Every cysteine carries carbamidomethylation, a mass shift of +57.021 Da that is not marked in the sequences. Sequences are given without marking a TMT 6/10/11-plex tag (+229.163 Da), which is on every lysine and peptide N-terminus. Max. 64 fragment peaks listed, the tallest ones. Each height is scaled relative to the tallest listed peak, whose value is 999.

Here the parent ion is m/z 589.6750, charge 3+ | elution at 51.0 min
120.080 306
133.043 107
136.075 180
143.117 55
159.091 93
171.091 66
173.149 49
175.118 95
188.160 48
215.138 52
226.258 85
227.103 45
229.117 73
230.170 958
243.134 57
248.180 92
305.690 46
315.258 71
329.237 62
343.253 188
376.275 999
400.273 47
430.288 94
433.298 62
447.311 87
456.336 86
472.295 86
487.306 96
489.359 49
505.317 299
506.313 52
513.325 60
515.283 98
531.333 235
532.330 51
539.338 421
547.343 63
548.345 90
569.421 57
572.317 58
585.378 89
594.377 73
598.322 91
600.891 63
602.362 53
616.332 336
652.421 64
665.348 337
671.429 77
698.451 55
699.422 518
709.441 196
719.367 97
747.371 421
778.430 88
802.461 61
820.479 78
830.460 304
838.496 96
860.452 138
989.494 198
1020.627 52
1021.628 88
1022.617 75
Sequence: TVTPAMVEGIYK (0.99)
PTMs: only the fixed ones
Calculated monoisotopic mass: 1766.0054 Da
Bond coverage: 8 of 11
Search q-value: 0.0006
Source protein: Calmodulin-regulated spectrin-associated protein 3 (CAMSAP3, Q9P1Y5)
Location: 1192-1203
Taxon: Homo sapiens
Measured neutral mass: 1766.003 Da
What each peak is: y1 (376.28), tag ion (230.17), b5 (699.42), y2 (539.34), b6 (830.46), b3 (531.33), y4 (709.44), imm. Y (136.08), b2 (430.29), y5-H2O (820.48), a5 (671.43), y3 (652.42), a6 (802.46), b3-H2O (513.33)

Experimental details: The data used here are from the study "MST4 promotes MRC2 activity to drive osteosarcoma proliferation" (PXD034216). Species of origin: Homo sapiens. Conditions of this sample: strain: SaOS-2; material: osteosarcoma cells; tmt mix: MST4 overexpression and empty vector control, three replicates each. Protease used: trypsin. The spectra come from Orbitrap Fusion, and fragmentation was by HCD.